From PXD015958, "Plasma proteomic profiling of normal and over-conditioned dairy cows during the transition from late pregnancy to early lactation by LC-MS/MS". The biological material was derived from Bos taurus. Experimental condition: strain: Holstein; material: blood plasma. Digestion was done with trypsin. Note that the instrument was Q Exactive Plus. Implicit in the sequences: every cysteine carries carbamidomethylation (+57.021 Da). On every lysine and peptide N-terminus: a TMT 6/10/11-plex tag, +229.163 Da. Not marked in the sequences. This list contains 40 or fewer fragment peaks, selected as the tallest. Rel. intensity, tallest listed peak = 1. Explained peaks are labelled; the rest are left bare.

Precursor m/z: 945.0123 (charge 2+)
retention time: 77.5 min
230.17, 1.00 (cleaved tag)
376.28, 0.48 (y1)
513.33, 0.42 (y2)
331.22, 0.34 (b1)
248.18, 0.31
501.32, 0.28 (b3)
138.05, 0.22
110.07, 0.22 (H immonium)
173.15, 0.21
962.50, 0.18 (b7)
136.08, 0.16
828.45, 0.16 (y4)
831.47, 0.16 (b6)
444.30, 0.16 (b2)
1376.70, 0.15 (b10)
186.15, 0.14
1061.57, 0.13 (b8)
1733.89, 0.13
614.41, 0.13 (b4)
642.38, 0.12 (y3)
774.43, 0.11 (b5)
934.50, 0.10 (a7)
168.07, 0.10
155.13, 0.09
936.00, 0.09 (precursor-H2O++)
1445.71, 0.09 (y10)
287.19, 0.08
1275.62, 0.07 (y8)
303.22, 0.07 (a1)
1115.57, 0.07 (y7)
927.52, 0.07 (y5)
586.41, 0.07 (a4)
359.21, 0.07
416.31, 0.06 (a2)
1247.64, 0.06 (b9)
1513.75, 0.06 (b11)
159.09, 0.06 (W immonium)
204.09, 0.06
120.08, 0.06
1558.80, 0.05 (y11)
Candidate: TLGLCGMVWEHK (confidence 99%)
Modified residues: only the fixed ones; Error: -0.2 ppm; Intensity explained: 75%; Backbone bonds with an ion: 11 of 11; Protein: Complement factor B (CFB, P81187); Location: 474-485; Measured neutral mass: 1888.010 Da; Order taken from the database: none